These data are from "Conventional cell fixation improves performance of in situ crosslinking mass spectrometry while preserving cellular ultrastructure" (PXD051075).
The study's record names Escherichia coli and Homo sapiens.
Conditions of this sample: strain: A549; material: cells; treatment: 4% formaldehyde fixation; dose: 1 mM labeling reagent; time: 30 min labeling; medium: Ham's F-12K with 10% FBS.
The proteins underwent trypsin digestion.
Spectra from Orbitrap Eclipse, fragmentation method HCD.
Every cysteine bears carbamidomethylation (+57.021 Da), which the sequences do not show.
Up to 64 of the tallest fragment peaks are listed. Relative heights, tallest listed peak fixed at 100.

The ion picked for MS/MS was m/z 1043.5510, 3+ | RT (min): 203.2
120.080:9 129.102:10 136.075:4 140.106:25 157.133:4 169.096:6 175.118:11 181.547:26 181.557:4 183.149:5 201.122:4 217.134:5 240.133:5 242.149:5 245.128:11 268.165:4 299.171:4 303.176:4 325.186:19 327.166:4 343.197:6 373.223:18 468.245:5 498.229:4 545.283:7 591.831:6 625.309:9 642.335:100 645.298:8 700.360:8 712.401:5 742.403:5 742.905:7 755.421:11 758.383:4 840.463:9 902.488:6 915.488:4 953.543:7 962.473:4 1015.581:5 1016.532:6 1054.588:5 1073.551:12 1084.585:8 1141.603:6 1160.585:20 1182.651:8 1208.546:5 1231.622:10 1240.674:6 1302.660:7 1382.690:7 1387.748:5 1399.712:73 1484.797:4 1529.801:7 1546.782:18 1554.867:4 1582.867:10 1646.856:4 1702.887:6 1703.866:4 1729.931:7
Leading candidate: GTK[+56.0262]PFKPLEQLMGVFPAASGNFLPPSWR (probable)
Modified residues: propionylation on K3 | Chemical formula: C148H222N36O37S | Precursor mass error: -0.2 ppm | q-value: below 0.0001 | Protein: 5'-3' exoribonuclease 2 (XRN2, Q9H0D6)
What each peak is: imm F (120.080); PA internal (169.096); y1 (175.118); PF-CO internal (217.134); PAA internal (240.133); QL internal (242.149); PF internal (245.128); b3-H2O (325.186); PAAS internal (327.166); b3 (343.197); PFK internal (373.223); PLEQ internal (468.245); PAASGN internal (498.229); y4 (545.283); b10^2 (591.831); y5-NH3 (625.309); y5 (642.335); y13^2 (700.360); PFKPLE internal (712.401); b13^2 (742.403); b13^2 iso1 (742.905); y6 (755.421); y7 (902.488); y8 (1016.532); b9 (1054.588); y9 (1073.551); y10 (1160.585); b10 (1182.651); y11 (1231.622); y12 (1302.660); y13-NH3 (1382.690); y13 (1399.712); y14 (1546.782); a14 (1554.867); b14 (1582.867); b15 (1729.931)